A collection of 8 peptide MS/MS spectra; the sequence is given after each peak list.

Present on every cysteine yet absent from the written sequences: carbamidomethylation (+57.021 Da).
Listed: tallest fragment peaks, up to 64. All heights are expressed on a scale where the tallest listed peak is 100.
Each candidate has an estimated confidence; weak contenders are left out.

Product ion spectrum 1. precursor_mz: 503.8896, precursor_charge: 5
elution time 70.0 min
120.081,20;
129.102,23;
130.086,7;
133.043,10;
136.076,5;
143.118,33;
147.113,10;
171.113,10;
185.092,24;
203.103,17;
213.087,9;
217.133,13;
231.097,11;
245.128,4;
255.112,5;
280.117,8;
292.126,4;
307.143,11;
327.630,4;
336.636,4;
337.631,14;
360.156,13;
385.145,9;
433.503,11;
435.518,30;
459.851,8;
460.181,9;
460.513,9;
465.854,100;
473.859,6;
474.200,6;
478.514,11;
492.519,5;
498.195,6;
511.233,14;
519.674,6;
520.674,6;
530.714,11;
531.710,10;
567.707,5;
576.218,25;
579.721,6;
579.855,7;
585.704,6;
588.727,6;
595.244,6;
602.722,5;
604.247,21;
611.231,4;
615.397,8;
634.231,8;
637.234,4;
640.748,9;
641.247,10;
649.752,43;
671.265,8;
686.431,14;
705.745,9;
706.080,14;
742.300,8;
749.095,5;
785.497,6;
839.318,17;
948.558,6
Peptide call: AVTEMNGRIVGTKPLYVALAQRK [probable, 90%]
Peak identities:
- 129.10: y1-H2O
- 130.09: y1-NH3
- 136.08: imm. Y
- 143.12: a2
- 147.11: y1
- 171.11: b2
- 579.86: y10 2+
- 615.40: y5
- 686.43: y6
- 705.75: y19 3+
- 706.08: y19 3+ 13C
- 785.50: y7
- 948.56: y8

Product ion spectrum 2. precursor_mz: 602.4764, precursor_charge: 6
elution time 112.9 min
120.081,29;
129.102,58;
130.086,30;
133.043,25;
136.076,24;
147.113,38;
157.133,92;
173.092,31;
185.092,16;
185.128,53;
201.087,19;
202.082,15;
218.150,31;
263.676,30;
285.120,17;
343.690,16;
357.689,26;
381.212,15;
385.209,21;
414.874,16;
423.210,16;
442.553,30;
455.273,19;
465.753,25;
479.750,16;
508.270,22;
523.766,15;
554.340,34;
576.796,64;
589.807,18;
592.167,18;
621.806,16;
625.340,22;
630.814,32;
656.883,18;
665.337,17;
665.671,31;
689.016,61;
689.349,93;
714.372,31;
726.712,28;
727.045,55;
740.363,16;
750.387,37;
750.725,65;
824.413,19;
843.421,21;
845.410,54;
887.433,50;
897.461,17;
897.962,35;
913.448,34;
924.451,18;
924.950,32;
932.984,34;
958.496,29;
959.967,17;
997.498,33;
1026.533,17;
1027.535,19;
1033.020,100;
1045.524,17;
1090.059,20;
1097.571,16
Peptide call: VQRAVCMLSNTTAIAEAWARLDHKFDLMYAK [secure, 99%]
Peak identities:
- 120.08: imm. F
- 129.10: y1-H2O
- 130.09: y1-NH3
- 133.04: imm. C(cam)
- 136.08: imm. Y
- 147.11: y1
- 157.13: int. AI-CO
- 173.09: int. TA
- 185.13: int. AI
- 201.09: int. AE
- 202.08: int. SN
- 218.15: y2
- 357.69: b6 2+
- 381.21: y3
- 385.21: int. AIAE
- 423.21: b7 2+
- 455.27: b4
- 479.75: b8 2+
- 508.27: y8 2+
- 554.34: b5
- 576.80: y9 2+
- 621.81: b11-H2O 2+
- 625.34: y5
- 630.81: b11 2+
- 665.34: y16 3+
- 665.67: y16 3+ 13C
- 689.02: y17 3+
- 689.35: y17 3+ 13C
- 714.37: b6
- 726.71: y18 3+
- 727.05: y18 3+ 13C
- 740.36: y6
- 750.39: y19 3+
- 750.73: y19 3+ 13C
- 845.41: b7
- 887.43: y7
- 897.46: y14 2+
- 897.96: y14 2+ 13C
- 932.98: y15 2+
- 958.50: b8
- 997.50: y16 2+
- 1033.02: y17 2+
- 1045.52: b9

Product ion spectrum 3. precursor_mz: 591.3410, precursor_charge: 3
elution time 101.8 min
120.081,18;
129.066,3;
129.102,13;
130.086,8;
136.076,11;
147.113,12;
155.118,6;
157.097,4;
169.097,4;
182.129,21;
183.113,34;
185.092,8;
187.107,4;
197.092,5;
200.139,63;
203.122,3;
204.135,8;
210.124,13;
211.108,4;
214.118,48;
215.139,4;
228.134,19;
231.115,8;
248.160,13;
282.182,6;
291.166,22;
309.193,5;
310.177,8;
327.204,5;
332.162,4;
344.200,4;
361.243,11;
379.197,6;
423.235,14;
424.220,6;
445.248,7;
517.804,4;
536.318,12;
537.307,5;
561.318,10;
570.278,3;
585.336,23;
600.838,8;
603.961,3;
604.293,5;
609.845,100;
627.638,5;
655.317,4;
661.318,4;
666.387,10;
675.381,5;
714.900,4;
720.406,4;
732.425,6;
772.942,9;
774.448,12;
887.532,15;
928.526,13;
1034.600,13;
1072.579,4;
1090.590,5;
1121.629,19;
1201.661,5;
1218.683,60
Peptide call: QVVNIPSFIVRLDSGK [secure, 99%]
Peak identities:
- 120.08: imm. F
- 129.10: y1-H2O
- 130.09: y1-NH3
- 147.11: y1
- 157.10: int. PS-CO
- 185.09: int. PS
- 187.11: y2-NH3
- 200.14: a2
- 204.14: y2
- 210.12: b2-H2O
- 211.11: b2-NH3
- 214.12: int. VN
- 228.13: b2
- 291.17: y3
- 309.19: b3-H2O
- 310.18: b3-NH3
- 327.20: b3
- 332.16: int. PSF
- 423.24: b4-H2O
- 424.22: b4-NH3
- 445.25: int. IPSF
- 517.80: y9 2+
- 536.32: b5-H2O
- 537.31: b5-NH3
- 561.32: y10 2+
- 585.34: precursor-H2O 3+
- 600.84: y11-H2O 2+
- 609.85: y11 2+
- 666.39: y12 2+
- 675.38: y6
- 714.90: y13-NH3 2+
- 720.41: b7-H2O
- 732.43: b13-H2O 2+
- 772.94: y14 2+
- 774.45: y7
- 887.53: y8
- 1034.60: y9
- 1121.63: y10
- 1201.66: y11-NH3
- 1218.68: y11

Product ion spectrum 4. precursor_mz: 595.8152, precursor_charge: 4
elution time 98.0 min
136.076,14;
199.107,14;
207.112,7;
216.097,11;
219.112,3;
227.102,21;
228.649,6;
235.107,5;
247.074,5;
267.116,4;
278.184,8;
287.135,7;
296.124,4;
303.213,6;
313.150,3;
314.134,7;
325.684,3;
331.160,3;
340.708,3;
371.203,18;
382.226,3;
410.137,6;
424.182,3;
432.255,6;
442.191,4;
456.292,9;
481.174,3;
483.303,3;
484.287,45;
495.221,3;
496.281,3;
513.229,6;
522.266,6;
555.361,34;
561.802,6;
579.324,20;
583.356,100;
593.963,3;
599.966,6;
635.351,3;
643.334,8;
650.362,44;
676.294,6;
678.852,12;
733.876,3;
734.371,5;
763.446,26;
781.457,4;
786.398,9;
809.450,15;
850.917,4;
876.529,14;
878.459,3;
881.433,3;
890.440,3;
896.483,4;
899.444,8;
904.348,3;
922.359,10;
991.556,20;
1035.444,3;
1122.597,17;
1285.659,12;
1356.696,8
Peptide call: VRDLVPESQAYMDLLAFERK [secure, 99%]
Peak identities:
- 136.08: imm. Y
- 199.11: int. PE-CO
- 207.11: int. AY-CO
- 216.10: int. SQ
- 219.11: int. AF
- 227.10: int. PE
- 235.11: int. AY
- 247.07: int. MD
- 287.14: int. SQA
- 296.12: int. PES-H2O
- 303.21: y2
- 314.13: int. PES
- 325.68: y5 2+
- 340.71: b6 2+
- 371.20: b3
- 382.23: y6 2+
- 410.14: int. YMD
- 432.26: y3
- 442.19: int. PESQ
- 456.29: a4
- 481.17: int. AYMD
- 484.29: b4
- 496.28: y8 2+
- 513.23: int. PESQA
- 555.36: a5
- 561.80: y9 2+
- 579.32: y4
- 583.36: b5
- 599.97: y15 3+
- 643.33: y10 2+
- 650.36: y5
- 676.29: int. PESQAY
- 678.85: y11 2+
- 733.88: y12-H2O 2+
- 734.37: y12-NH3 2+
- 763.45: y6
- 781.46: a7
- 786.40: y13 2+
- 809.45: b7
- 850.92: y14 2+
- 876.53: y7
- 890.44: y15-H2O 2+
- 896.48: b8
- 899.44: y15 2+
- 991.56: y8
- 1122.60: y9
- 1285.66: y10
- 1356.70: y11

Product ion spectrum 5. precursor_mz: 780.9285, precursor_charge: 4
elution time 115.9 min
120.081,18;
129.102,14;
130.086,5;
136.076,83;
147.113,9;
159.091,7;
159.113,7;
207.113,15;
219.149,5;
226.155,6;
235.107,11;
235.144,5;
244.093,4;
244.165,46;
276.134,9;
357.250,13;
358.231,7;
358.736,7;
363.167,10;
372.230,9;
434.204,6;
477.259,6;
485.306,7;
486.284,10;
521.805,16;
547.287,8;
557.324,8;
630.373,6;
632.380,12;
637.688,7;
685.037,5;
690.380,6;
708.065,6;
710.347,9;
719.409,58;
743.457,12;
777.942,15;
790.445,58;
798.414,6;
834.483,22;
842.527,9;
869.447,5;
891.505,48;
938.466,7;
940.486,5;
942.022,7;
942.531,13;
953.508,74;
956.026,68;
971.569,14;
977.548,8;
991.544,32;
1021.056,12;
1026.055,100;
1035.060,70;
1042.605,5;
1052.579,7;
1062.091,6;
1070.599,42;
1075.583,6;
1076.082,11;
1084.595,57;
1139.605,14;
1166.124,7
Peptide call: FVIRNIVEAAAVRDINEASVYASFQLPK [secure, 99%]
Peak identities:
- 120.08: imm. F
- 129.10: y1-H2O
- 130.09: y1-NH3
- 136.08: imm. Y
- 147.11: y1
- 207.11: int. YA-CO
- 219.15: a2
- 226.16: y2-H2O
- 235.11: int. YA
- 244.09: int. NE
- 244.17: y2
- 276.13: int. FQ
- 357.25: y3
- 363.17: int. SFQ
- 372.23: b6 2+
- 434.20: int. ASFQ
- 477.26: y8 2+
- 485.31: y4
- 486.28: b8 2+
- 521.81: b9 2+
- 557.32: b10 2+
- 630.37: b5
- 632.38: y5
- 637.69: b17 3+
- 690.38: b19 3+
- 719.41: y6
- 743.46: b6
- 777.94: b14 2+
- 790.45: y7
- 834.48: b15 2+
- 842.53: b7
- 891.51: b16 2+
- 953.51: y8
- 956.03: b17 2+
- 971.57: b8
- 991.54: b18 2+
- 1026.06: b19-H2O 2+
- 1035.06: b19 2+
- 1042.61: b9
- 1052.58: y9
- 1076.08: b20-NH3 2+
- 1084.60: b20 2+
- 1139.61: y10
- 1166.12: b21 2+

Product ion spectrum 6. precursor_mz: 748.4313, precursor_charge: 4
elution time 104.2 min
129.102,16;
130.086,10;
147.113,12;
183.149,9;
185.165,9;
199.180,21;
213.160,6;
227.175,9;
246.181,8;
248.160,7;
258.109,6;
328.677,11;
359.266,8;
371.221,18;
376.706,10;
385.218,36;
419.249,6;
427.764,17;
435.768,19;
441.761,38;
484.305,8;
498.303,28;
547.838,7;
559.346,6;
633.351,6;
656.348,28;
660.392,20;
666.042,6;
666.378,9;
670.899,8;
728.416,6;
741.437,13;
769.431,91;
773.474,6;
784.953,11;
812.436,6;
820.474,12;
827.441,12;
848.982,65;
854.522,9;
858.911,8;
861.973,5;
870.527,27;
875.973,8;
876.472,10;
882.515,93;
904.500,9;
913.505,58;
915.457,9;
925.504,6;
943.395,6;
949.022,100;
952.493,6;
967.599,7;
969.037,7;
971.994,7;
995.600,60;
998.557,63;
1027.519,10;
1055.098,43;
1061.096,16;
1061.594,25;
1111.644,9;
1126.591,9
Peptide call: SGQRLNIIIVAEGAIDREGKPITAELVK [secure, 99%]
Peak identities:
- 129.10: y1-H2O
- 130.09: y1-NH3
- 147.11: y1
- 185.17: int. IV-CO
- 199.18: int. II-CO
- 213.16: int. IV
- 227.18: int. II
- 246.18: y2
- 258.11: int. AEG
- 328.68: b6 2+
- 359.27: y3
- 376.71: b7-NH3 2+
- 385.22: b7 2+
- 435.77: y8 2+
- 441.76: b8 2+
- 498.30: b9 2+
- 547.84: b10 2+
- 559.35: y5
- 656.35: b6
- 660.39: y6
- 666.04: y19 3+
- 666.38: y19 3+ 13C
- 670.90: y12 2+
- 728.42: y13 2+
- 741.44: y21 3+
- 769.43: b7
- 773.47: y7
- 784.95: y14 2+
- 820.47: y15 2+
- 848.98: y16 2+
- 854.52: a8
- 870.53: y8
- 882.52: b8
- 904.50: y17-H2O 2+
- 913.51: y17 2+
- 949.02: y18 2+
- 967.60: a9
- 995.60: b9
- 998.56: y19 2+
- 1055.10: y20 2+
- 1061.10: b20 2+
- 1061.59: b20 2+ 13C
- 1111.64: y21 2+

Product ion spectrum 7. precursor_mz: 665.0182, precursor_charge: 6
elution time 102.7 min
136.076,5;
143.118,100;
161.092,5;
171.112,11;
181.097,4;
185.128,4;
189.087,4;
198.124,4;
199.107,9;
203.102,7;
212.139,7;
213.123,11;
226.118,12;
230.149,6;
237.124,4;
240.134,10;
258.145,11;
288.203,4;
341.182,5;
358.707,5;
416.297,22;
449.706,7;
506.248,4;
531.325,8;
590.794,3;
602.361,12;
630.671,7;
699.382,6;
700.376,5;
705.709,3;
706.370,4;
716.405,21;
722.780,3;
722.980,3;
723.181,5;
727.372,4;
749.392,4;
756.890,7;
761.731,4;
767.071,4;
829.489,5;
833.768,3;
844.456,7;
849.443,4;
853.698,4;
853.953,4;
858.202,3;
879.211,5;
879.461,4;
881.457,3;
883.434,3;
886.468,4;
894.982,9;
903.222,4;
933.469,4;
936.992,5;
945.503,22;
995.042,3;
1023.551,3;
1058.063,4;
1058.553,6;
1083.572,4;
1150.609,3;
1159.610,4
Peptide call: VPNPTYGDLNHLVSLTMSGVTTCLRFPGQLNADLRK [probable, 90%]
Peak identities:
- 136.08: imm. Y
- 240.13: int. GVT-H2O
- 258.15: int. GVT
- 358.71: y6 2+
- 416.30: y3
- 531.33: y4
- 602.36: y5
- 630.67: y16 3+
- 699.38: y6-NH3
- 716.41: y6
- 829.49: y7
- 844.46: y14 2+
- 886.47: y15-NH3 2+
- 894.98: y15 2+
- 936.99: y16-NH3 2+
- 945.50: y16 2+
- 995.04: y17 2+
- 1023.55: y18 2+
- 1058.06: y19-H2O 2+
- 1058.55: y19-NH3 2+

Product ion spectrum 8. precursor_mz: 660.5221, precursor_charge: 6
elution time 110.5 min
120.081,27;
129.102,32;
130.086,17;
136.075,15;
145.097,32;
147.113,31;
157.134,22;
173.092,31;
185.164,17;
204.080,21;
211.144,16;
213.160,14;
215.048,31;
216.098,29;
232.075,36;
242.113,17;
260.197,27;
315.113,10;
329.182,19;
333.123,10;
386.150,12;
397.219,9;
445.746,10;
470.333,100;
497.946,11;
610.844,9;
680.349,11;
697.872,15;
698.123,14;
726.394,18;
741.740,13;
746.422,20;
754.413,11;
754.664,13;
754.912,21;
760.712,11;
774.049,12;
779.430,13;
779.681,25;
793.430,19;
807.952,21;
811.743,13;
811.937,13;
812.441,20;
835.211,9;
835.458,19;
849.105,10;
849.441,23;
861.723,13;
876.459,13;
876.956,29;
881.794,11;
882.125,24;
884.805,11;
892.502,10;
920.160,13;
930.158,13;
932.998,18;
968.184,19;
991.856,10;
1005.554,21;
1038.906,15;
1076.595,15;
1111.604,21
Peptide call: ACTALSQLVLIHSRADPLFLEMHNSARLVEDPLIK [probable, 90%]
Peak identities:
- 120.08: imm. F
- 129.10: y1-H2O
- 130.09: y1-NH3
- 147.11: y1
- 204.08: a2
- 232.08: b2
- 260.20: y2
- 315.11: b3-H2O
- 329.18: int. LSQ
- 333.12: b3
- 386.15: b4-H2O
- 470.33: y4
- 497.95: y13 3+
- 697.87: b13 2+
- 746.42: y13 2+
- 811.94: y14 2+
- 812.44: y14 2+ 13C
- 876.46: y15 2+
- 930.16: y24 3+
- 933.00: y16 2+
- 1005.55: y26 3+
- 1111.60: y19 2+

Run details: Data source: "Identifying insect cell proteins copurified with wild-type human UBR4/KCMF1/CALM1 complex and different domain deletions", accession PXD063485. Organism: Trichoplusia ni. Recorded for this sample: strain: High Five cells; material: purified recombinant human UBR4/KCMF1/CALM1 complex with copurified insect proteins; extract: HisTrap affinity and size-exclusion purification. enzyme=trypsin. Fragmentation by HCD; spectra measured on Orbitrap Exploris 480.